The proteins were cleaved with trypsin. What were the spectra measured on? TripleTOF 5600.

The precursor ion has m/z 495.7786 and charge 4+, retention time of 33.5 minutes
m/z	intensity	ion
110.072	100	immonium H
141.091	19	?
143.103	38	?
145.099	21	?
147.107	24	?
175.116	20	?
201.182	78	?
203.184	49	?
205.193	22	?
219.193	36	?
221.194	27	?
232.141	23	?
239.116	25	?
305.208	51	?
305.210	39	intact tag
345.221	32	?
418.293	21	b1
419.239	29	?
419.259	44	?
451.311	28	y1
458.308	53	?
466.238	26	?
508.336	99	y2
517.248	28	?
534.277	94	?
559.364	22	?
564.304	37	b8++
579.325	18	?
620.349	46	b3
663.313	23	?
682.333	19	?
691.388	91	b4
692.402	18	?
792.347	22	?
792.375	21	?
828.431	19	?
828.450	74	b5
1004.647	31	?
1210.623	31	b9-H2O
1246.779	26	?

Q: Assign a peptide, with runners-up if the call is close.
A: [iTRAQ8plex]-ISDAHLADTMIGK[iTRAQ8plex]
Probability: 99%

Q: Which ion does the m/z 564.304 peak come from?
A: The identity of the m/z 564.304 peak is b8++: the first 8 residues (ISDAHLAD), charge 2+.

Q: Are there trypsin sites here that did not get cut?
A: Missed cleavages: none.